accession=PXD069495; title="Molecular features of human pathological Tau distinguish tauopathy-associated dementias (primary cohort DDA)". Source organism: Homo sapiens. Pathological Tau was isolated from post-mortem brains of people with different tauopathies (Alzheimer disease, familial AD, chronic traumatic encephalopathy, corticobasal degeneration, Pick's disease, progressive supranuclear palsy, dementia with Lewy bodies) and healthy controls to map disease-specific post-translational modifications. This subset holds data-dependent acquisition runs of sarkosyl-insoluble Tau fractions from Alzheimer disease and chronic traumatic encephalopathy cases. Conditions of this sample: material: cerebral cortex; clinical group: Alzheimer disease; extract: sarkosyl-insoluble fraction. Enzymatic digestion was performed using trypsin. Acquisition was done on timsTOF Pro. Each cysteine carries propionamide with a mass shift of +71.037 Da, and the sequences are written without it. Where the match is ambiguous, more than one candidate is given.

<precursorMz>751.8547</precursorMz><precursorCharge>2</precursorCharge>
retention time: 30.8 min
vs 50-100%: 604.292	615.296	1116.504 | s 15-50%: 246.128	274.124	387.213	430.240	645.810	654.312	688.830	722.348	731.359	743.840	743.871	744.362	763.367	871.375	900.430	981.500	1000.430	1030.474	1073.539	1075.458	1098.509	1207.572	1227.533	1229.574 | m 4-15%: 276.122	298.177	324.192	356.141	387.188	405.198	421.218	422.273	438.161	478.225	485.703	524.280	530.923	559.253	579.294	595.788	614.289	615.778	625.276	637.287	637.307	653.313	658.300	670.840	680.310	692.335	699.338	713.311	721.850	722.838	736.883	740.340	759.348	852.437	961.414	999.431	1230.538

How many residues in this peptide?
12 amino acid residues.

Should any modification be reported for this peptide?
No modifications to list.

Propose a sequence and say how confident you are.
CVISEHMQVEEK
How sure: 99%

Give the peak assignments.
a(2) = 246.128 | b(2) = 274.124 | y(3)-H2O = 387.188 | b(3) = 387.213 | y(3) = 405.198 | b(10)²⁺ = 614.289 | y(10)²⁺ = 615.296 | b(6) = 740.340 | y(6) = 763.367 | b(7) = 871.375 | y(7) = 900.430 | b(8) = 999.431 | b(9) = 1098.509 | y(9) = 1116.504 | b(10) = 1227.533 | y(10) = 1229.574

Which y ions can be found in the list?
y3, y6, y7, y9 and y10.